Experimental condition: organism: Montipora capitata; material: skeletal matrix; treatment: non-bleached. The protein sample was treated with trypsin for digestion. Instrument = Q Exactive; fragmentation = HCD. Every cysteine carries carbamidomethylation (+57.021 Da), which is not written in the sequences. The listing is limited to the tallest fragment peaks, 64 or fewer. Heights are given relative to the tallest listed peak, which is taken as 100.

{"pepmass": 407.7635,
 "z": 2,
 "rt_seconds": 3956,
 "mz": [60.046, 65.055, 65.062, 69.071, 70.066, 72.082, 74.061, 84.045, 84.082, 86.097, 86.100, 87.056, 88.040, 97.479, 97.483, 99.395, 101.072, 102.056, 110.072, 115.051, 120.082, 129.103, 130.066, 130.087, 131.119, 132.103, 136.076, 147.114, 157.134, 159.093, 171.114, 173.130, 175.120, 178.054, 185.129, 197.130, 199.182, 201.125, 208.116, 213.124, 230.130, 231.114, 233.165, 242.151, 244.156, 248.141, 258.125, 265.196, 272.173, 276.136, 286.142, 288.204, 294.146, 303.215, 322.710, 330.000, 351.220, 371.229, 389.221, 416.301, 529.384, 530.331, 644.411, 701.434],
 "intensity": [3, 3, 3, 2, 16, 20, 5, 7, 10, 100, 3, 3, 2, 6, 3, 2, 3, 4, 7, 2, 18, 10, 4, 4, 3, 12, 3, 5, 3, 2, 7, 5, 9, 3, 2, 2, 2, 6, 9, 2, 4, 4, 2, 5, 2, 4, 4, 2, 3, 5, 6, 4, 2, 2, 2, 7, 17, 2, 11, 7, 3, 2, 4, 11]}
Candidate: GIDLLRK
Confidence in the match: 0.25
Other possibilities: AVDLIRK, probability 0.15; VADLLRK, probability 0.10
The evidence is split between these peptides.
Measured neutral mass: 813.512 Da
Interpreted peaks for the first candidate: immonium K-NH3 (84.082), immonium L/I (86.097), immonium D (88.040), y1-H2O (129.103), y1-NH3 (130.087), y1 (147.114), b2 (171.114), y4(2+) (265.196), b3 (286.142), y2 (303.215), y5(2+) (322.710), y3 (416.301), y4 (529.384), y5 (644.411)